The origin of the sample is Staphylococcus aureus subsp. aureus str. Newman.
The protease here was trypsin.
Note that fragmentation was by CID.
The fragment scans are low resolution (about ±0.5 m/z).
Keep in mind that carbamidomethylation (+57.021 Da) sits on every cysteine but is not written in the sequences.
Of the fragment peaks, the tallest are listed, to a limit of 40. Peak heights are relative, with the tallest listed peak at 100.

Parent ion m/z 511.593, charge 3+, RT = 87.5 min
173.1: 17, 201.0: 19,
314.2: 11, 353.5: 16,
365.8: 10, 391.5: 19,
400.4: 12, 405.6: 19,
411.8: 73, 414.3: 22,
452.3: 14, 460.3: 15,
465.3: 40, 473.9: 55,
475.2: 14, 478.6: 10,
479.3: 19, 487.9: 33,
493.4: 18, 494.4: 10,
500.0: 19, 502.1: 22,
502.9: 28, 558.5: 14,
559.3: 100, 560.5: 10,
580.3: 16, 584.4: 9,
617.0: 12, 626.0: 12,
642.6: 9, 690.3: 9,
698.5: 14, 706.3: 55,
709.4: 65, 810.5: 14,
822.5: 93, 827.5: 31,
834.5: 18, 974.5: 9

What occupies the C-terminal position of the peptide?
Residue: lysine (K).

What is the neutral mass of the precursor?
From (m/z − 1.00728) × 3 we get 1531.757 Da.

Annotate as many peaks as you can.
559.3 = y4, 706.3 = y5, 475.2 = y7++, 584.4 = b5, 698.5 = b6, 827.5 = b7, 414.3 = b7++, 974.5 = b8, 487.9 = b8++, 626.0 = b10++, 690.3 = b11++, 617.0 = b10-H2O++, 560.5 = y4 M+1

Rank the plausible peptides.
* YGHILNEFFEQK(+8) (confidence 99%)

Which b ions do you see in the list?
b5, b6, b7, b8, b10 and b11.

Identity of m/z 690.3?
At m/z 690.3: b11++, corresponding to the first 11 residues (YGHILNEFFEQ), charge 2+.